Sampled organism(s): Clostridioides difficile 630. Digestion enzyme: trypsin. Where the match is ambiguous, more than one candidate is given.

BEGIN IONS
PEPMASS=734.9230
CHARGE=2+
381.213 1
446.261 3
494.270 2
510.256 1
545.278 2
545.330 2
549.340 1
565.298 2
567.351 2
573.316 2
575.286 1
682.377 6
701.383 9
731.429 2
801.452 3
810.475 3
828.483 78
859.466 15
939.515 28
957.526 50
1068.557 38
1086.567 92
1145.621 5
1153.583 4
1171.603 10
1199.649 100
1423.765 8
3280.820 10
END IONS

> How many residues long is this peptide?
It contains 14 residues.

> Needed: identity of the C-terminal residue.
K, that is, lysine.

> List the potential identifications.
1. GIVLEEPSVVAIDK [near certain, 99%]

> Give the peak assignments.
* 446.261 = y4
* 545.330 = y5
* 731.429 = y7
* 828.483 = y8
* 957.526 = y9
* 1086.567 = y10
* 1199.649 = y11
* 810.475 = y8-H2O
* 939.515 = y9-H2O
* 1068.557 = y10-H2O
* 567.351 = int PSVVAI